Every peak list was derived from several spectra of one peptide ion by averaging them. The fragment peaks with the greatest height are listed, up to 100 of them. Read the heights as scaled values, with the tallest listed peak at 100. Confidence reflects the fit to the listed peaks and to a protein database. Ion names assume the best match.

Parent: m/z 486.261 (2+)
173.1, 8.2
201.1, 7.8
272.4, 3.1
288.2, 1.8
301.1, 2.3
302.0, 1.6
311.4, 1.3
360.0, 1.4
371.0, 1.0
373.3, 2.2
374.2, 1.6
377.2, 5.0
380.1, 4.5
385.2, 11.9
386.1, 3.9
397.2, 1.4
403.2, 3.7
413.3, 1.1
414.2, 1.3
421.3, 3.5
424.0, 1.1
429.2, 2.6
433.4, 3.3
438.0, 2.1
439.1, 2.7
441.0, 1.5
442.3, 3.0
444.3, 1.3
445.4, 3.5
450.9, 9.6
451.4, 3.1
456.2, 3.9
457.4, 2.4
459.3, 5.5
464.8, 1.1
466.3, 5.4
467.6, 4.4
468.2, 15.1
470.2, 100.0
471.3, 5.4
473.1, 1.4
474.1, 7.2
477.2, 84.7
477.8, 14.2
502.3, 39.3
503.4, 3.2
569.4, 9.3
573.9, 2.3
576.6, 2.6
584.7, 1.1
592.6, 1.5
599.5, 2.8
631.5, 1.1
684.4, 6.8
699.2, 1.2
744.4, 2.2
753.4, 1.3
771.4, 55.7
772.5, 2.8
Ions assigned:
m/z 373.3: y3
m/z 470.2: y4
m/z 569.4: y5
m/z 684.4: y6
m/z 771.4: y7
m/z 201.1: b2
m/z 403.2: b4
m/z 502.3: b5
m/z 385.2: b4-18
m/z 173.1: a2
m/z 477.2: prec-18^2
m/z 386.1: b4-18 M+1
m/z 471.3: y4 M+1
m/z 503.4: b5 M+1
m/z 772.5: y7 M+1
Assignment: SLSDVPTPR
P(correct): 99%
Modifications: none; Chemical formula: C41H70N12O15; Monoisotopic mass: 970.5084 Da; Matched intensity: 71%; Cleavages seen: 5 of 8

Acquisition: Species of origin: Schizosaccharomyces pombe. How were the ions fragmented? By CID. Low-resolution MS/MS; allow 0.5 m/z on fragment masses.